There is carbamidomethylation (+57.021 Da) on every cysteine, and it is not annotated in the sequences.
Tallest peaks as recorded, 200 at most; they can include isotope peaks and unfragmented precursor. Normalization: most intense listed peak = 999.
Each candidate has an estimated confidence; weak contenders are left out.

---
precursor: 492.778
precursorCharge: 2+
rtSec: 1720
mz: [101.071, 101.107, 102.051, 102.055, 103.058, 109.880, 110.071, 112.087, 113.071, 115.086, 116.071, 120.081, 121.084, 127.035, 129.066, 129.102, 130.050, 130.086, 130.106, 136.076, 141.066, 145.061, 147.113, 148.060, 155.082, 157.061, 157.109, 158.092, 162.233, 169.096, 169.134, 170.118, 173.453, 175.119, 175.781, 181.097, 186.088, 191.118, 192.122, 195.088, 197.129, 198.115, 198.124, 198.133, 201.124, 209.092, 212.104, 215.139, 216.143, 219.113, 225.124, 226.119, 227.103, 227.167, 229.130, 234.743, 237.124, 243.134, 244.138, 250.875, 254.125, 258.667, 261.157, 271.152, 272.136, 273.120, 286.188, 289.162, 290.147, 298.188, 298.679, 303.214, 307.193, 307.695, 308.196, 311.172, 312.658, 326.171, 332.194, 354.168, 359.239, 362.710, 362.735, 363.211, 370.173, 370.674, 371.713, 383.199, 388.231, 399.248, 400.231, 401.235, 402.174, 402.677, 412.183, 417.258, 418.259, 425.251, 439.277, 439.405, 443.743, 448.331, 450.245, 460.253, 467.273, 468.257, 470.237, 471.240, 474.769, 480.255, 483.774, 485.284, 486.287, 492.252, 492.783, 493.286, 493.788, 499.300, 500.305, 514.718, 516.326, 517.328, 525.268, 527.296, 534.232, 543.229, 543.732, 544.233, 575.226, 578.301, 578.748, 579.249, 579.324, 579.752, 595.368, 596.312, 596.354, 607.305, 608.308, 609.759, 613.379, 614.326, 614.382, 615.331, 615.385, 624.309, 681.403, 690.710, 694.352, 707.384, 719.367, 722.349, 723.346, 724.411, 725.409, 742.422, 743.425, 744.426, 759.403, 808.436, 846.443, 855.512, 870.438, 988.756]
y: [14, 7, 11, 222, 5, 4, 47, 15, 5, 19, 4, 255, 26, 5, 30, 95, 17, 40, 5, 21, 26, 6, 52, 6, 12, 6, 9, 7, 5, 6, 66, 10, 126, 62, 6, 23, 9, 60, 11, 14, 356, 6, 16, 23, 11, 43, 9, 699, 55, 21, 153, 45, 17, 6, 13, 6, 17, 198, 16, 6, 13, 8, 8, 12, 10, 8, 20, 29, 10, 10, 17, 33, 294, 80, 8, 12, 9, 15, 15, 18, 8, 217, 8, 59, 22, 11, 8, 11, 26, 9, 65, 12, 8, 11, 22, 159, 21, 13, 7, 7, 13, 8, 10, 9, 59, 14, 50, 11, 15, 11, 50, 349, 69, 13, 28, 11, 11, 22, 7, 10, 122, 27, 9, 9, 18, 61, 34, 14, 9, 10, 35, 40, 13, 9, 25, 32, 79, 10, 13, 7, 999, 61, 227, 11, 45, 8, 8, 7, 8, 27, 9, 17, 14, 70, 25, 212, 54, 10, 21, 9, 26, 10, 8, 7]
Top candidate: ELEPVNRK (99%)
PTMs: none
Bonds covered: 7 of 7
Protein: Valine--tRNA ligase (valS, Q8RHK3)
Position in protein: 839-846
Precursor neutral mass: 983.541 Da
Peak annotations:
101.107,imm K
102.055,a1
103.058,a1 M+1
112.087,imm R-NH3
129.102,y1-H2O
130.086,y1-NH3
130.106,y1-H2O M+1
147.113,y1
169.134,internal PV-CO
197.129,internal PV
198.133,internal PV M+1
209.092,internal EP-H2O
215.139,a2
216.143,a2 M+1
225.124,b2-H2O
227.103,internal EP
243.134,b2
244.138,b2 M+1
258.667,y4^2
271.152,internal NR
286.188,y2-NH3
298.679,y5-NH3^2
303.214,y2
307.193,y5^2
307.695,y5^2 M+1
308.196,y5^2 M+2
311.172,internal PVN
326.171,internal EPV
354.168,b3-H2O
362.710,y6-H2O^2
363.211,y6-H2O^2 M+1
371.713,y6^2
399.248,y3-H2O
400.231,y3-NH3
401.235,y3-NH3 M+1
417.258,y3
418.259,y3 M+1
467.273,internal PVNR
483.774,precursor-H2O^2
499.300,y4-NH3
500.305,y4-NH3 M+1
516.326,y4
517.328,y4 M+1
596.354,y5-NH3
613.379,y5
614.382,y5 M+1
615.385,y5 M+2
724.411,y6-H2O
725.409,y6-H2O M+1
742.422,y6
743.425,y6 M+1
744.426,y6 M+2
855.512,y7

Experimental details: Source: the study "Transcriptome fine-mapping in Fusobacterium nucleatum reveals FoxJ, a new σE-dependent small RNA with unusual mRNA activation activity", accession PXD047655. The sample was sourced from Fusobacterium nucleatum subsp. nucleatum ATCC 23726. Conditions of this sample: strain: ATCC 23726; material: cells; genome: NZ_CP028109.1. The proteins had been digested by trypsin. The instrument was Orbitrap Fusion, and the fragmentation method was HCD.